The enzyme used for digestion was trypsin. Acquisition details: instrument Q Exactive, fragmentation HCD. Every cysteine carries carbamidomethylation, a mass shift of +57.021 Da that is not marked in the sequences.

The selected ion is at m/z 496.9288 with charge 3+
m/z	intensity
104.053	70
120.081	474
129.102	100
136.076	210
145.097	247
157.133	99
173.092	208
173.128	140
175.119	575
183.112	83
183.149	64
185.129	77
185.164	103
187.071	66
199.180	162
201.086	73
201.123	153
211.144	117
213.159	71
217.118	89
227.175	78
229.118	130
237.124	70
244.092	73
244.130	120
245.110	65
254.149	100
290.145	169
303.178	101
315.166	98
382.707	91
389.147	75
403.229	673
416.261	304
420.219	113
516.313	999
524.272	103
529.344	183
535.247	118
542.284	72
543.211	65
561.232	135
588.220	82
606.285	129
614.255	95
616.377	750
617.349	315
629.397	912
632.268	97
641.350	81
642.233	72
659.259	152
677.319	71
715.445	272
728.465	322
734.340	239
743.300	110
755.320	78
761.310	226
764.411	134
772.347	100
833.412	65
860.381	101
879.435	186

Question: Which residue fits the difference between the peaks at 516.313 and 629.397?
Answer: The spacing comes out at 113.084. That corresponds to leucine or isoleucine (L/I), residue mass 113.084.

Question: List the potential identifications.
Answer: TAAAMDAEVLLLDR
Estimated confidence: 0.99
Alternative assignments: -

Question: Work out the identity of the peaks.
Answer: 516.313 y4, 629.397 y5, 403.229 y3, 175.119 y1, 728.465 y6, 145.097 a2, 761.310 b8, 173.092 b2, 290.145 y2, 199.180 int. LL-CO, 201.123 int. EV-CO, 561.232 b6, 229.118 int. EV, 244.130 b3, 743.300 b8-H2O, 185.164 int. VL-CO, 860.381 b9, 315.166 b4, 632.268 b7, 614.255 b7-H2O, 227.175 int. LL, 389.147 int. AAMD, 201.086 int. AE, 213.159 int. VL, 104.053 Imm-M, 187.071 int. DA